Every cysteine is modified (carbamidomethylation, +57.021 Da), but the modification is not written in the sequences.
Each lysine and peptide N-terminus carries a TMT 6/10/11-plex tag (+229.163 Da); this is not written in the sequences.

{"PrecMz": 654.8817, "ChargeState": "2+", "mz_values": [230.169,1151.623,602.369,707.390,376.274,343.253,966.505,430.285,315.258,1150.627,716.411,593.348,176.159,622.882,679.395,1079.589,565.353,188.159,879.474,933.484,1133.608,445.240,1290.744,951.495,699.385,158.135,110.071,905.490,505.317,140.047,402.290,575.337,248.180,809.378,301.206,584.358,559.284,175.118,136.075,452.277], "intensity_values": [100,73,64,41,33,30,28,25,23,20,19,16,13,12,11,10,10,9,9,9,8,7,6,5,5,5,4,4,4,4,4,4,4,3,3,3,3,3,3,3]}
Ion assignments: 376.274 y1 +K | 505.317 y2 +E | 602.369 y3 +P | 716.411 y4 +N | 879.474 y5 +Y | 966.505 y6 +S | 343.253 b1 +L | 430.285 b2 +S | 593.348 b3 +Y | 707.390 b4 +N | 933.484 b6 +PE | 584.358 y3-H2O | 699.385 y4-NH3 | 575.337 b3-H2O | 315.258 a1 | 402.290 a2 | 565.353 a3 | 679.395 a4 | 905.490 a6 | 136.075 Imm-Y | 230.169 tag ion
Candidates, best first:
#1 LSYNPEK [0.99]
Modified residues: only the fixed ones | Mass error: -0.2 ppm | From protein: Uncharacterized protein (NEMVEDRAFT_v1g197490, A7RI76) | Organism: Nematostella vectensis | Measured neutral mass: 1307.749 Da | Order not shown by the fragments: none

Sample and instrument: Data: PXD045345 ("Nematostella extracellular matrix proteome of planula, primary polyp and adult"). In terms of species, the sample is from Nematostella vectensis. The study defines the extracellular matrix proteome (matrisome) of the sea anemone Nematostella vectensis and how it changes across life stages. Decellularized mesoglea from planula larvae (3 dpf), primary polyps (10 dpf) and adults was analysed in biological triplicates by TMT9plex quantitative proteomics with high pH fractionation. The sample: material: decellularized mesoglea (extracellular matrix). Digestion: trypsin. Instrument = Q Exactive.